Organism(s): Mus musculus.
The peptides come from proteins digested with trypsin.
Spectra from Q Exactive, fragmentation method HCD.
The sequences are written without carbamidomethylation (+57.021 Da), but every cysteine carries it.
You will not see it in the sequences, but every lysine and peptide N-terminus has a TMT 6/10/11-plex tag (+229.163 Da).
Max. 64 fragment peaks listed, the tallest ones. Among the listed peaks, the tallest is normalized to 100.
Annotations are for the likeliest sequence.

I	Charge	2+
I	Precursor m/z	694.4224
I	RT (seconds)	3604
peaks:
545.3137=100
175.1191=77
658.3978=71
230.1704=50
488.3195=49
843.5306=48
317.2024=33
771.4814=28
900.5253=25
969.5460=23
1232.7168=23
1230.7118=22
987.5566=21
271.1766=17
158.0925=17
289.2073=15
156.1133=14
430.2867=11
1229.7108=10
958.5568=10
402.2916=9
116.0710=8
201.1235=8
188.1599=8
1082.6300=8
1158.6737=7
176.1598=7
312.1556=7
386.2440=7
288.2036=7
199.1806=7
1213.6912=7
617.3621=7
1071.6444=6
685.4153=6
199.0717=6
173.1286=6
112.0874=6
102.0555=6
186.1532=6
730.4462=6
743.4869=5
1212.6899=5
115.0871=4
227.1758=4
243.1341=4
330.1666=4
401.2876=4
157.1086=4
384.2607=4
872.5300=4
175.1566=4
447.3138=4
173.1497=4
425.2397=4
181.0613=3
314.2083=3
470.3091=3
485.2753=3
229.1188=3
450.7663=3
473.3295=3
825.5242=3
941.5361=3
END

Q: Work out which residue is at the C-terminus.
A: R = arginine.

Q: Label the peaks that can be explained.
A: 175.1191 (y1); 288.2036 (y2); 401.2876 (y3); 488.3195 (y4); 617.3621 (y5); 730.4462 (y6); 843.5306 (y7); 958.5568 (y8); 1071.6444 (y9); 317.2024 (b1); 430.2867 (b2); 545.3137 (b3); 658.3978 (b4); 771.4814 (b5); 900.5253 (b6); 987.5566 (b7); 157.1086 (y1-H2O); 158.0925 (y1-NH3); 271.1766 (y2-NH3); 384.2607 (y3-NH3); 470.3091 (y4-H2O); 825.5242 (y7-H2O); 941.5361 (y8-NH3); 969.5460 (b7-H2O); 1082.6300 (b8-H2O); 289.2073 (a1); 402.2916 (a2); 743.4869 (a5); 872.5300 (a6); 685.4153 (parent-H2O 2+); 173.1286 (internal SL-CO); 199.1806 (internal LI-CO); 201.1235 (internal SL); 227.1758 (internal LI); 229.1188 (internal LD); 243.1341 (internal IE); 312.1556 (internal IES-H2O); 314.2083 (internal SLL); 330.1666 (internal IES); 102.0555 (Imm-E); 112.0874 (Imm-R-NH3); 230.1704 (whole tag)

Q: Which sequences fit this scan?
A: SLDLIESLLR
Confidence: 99%
Runners-up: none

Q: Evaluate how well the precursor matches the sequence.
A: Theory gives m/z 694.4215; the error is then +1.2 ppm.

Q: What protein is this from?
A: CCR4-NOT transcription complex subunit 1 (Cnot1, Q6ZQ08), residues 450 to 459.

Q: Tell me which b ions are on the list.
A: b1, b2, b3, b4, b5, b6 and b7.